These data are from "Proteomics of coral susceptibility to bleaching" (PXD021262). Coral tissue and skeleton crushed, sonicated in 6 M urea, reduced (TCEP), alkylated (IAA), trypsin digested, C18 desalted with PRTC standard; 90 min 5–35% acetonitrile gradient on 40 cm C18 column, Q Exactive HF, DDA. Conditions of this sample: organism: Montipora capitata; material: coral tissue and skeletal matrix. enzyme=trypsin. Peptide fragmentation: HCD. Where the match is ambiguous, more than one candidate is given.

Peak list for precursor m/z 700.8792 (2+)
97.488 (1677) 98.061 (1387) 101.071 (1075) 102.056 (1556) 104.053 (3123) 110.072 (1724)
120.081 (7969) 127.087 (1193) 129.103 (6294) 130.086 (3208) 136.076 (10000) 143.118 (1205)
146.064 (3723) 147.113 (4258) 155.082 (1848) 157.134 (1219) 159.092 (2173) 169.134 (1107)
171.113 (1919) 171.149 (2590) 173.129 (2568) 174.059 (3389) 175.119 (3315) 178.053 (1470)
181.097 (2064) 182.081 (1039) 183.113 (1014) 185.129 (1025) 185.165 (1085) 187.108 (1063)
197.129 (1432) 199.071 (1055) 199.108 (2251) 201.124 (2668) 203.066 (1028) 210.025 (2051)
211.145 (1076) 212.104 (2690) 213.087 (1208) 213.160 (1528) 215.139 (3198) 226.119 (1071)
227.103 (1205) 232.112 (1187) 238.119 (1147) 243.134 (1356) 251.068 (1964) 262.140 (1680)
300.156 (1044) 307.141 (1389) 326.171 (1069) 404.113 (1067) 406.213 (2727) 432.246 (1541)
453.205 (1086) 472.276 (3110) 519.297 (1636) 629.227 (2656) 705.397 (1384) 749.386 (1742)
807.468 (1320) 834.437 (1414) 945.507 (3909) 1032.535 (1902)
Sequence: IGPTSPVMSVLGDK [confident]
Modified residues: none; Elemental formula: C61H105N15O20S; Bond coverage: 7 of 13; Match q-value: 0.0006; Cleavage: one end was not made by the enzyme
What each peak is:
97.488 (1677)(?) 98.061 (1387)(?) 101.071 (1075)(?) 102.056 (1556)(?) 104.053 (3123)(imm M) 110.072 (1724)(?)
120.081 (7969)(?) 127.087 (1193)(?) 129.103 (6294)(y1-H2O) 130.086 (3208)(y1-NH3) 136.076 (10000)(?) 143.118 (1205)(a2)
146.064 (3723)(?) 147.113 (4258)(y1) 155.082 (1848)(?) 157.134 (1219)(?) 159.092 (2173)(?) 169.134 (1107)(?)
171.113 (1919)(b2) 171.149 (2590)(?) 173.129 (2568)(?) 174.059 (3389)(?) 175.119 (3315)(?) 178.053 (1470)(?)
181.097 (2064)(?) 182.081 (1039)(?) 183.113 (1014)(?) 185.129 (1025)(?) 185.165 (1085)(?) 187.108 (1063)(?)
197.129 (1432)(?) 199.071 (1055)(?) 199.108 (2251)(?) 201.124 (2668)(?) 203.066 (1028)(?) 210.025 (2051)(?)
211.145 (1076)(?) 212.104 (2690)(?) 213.087 (1208)(?) 213.160 (1528)(?) 215.139 (3198)(?) 226.119 (1071)(?)
227.103 (1205)(?) 232.112 (1187)(?) 238.119 (1147)(?) 243.134 (1356)(?) 251.068 (1964)(?) 262.140 (1680)(y2)
300.156 (1044)(?) 307.141 (1389)(?) 326.171 (1069)(?) 404.113 (1067)(?) 406.213 (2727)(?) 432.246 (1541)(y4)
453.205 (1086)(?) 472.276 (3110)(?) 519.297 (1636)(?) 629.227 (2656)(?) 705.397 (1384)(?) 749.386 (1742)(y7)
807.468 (1320)(?) 834.437 (1414)(?) 945.507 (3909)(y9) 1032.535 (1902)(y10)